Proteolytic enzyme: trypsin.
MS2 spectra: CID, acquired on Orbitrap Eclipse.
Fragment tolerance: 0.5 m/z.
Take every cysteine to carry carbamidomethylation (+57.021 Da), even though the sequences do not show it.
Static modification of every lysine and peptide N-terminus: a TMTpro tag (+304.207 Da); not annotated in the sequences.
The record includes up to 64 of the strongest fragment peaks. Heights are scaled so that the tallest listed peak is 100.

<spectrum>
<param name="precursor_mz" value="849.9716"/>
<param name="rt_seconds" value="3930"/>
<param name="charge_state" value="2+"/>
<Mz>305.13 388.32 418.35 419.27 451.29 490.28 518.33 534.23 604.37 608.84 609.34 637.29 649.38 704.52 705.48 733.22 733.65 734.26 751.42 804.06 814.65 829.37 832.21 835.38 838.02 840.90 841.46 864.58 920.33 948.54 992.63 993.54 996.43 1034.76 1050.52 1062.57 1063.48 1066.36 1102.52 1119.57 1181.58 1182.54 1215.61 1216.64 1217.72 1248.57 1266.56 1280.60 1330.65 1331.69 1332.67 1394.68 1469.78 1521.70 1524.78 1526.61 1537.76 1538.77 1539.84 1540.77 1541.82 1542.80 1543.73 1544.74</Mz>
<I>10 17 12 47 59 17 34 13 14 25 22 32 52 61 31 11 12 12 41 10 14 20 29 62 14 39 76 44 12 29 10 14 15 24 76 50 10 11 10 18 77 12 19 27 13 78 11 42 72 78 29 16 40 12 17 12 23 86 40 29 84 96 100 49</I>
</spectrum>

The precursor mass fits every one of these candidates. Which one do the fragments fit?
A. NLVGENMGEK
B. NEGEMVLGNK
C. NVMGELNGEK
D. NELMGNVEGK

C; NVMGELNGEK.

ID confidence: near certain, 99%
Peaks accounted for: 1248.57 b9, 1181.58 y8, 1050.52 y7, 835.38 b5, 451.29 y1, 649.38 b3, 1062.57 b7, 419.27 b1, 864.58 y5, 1280.60 y9, 751.42 y4, 840.90 precursor-H2O 2+, 518.33 b2, 637.29 y3, 948.54 b6, 1119.57 b8, 490.28 a2, 993.54 y6, 1182.54 y8 13C, 1102.52 b8-NH3, 1063.48 b7 13C